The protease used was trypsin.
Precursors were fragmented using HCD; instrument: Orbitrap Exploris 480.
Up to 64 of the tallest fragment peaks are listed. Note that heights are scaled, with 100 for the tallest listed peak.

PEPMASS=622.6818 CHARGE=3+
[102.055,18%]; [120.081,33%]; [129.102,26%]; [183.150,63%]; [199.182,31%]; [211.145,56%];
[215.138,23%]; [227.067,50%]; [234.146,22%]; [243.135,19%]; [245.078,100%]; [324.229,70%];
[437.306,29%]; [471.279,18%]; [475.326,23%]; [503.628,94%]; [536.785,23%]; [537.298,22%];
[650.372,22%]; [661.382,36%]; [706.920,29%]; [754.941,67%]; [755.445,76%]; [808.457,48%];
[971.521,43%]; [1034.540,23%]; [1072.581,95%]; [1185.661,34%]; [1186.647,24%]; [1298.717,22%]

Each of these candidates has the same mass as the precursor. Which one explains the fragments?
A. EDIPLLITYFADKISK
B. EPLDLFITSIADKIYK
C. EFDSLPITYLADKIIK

It's A: EDIPLLITYFADKISK. Count the b and y ions that match: 11 for A, 1 for B and 0 for C.

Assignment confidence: confident, 99%
Peak annotations: {"102.055": "a1", "120.081": "imm(F)", "129.102": "y1-H2O", "183.150": "internal IP-CO", "211.145": "internal IP", "215.138": "internal IT", "227.067": "b2-H2O", "234.146": "y2", "245.078": "b2", "324.229": "internal IPL", "475.326": "y4", "503.628": "y13+++", "536.785": "y9++", "661.382": "y6", "754.941": "y13++", "755.445": "y13++ isotope", "808.457": "y7", "971.521": "y8", "1072.581": "y9", "1185.661": "y10", "1298.717": "y11"}